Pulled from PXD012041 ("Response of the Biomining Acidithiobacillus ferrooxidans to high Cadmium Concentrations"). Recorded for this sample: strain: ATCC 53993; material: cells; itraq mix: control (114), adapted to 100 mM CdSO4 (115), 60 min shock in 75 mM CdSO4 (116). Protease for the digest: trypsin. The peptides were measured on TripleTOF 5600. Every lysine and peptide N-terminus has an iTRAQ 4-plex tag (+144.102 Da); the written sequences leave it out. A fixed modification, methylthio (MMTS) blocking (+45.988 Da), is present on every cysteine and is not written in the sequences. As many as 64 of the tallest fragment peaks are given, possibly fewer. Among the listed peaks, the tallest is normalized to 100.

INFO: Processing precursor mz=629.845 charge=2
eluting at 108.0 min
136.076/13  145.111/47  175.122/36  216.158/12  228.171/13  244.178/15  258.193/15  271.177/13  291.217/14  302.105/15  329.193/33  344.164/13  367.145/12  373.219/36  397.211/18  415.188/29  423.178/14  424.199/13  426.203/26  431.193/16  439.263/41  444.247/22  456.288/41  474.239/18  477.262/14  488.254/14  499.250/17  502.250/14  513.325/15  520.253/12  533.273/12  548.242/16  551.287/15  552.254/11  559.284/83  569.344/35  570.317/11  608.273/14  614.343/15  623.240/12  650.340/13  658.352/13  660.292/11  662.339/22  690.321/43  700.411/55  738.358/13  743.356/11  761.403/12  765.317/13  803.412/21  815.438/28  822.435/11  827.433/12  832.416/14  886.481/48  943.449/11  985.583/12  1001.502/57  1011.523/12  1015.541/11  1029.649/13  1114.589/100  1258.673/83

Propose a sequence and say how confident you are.
LDADMIPALR
Confidence: 99%

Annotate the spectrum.
175.122: y1+
456.288: y4+
700.411: y6+
815.438: y7+
886.481: y8+
1001.502: y9+
258.193: b1+
373.219: b2+
559.284: b4+
690.321: b5+
803.412: b6+
271.177: y2-NH3+
439.263: y4-NH3+
431.193: internal-ADMI
145.111: whole tag

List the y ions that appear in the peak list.
y1, y4, y6, y7, y8 and y9.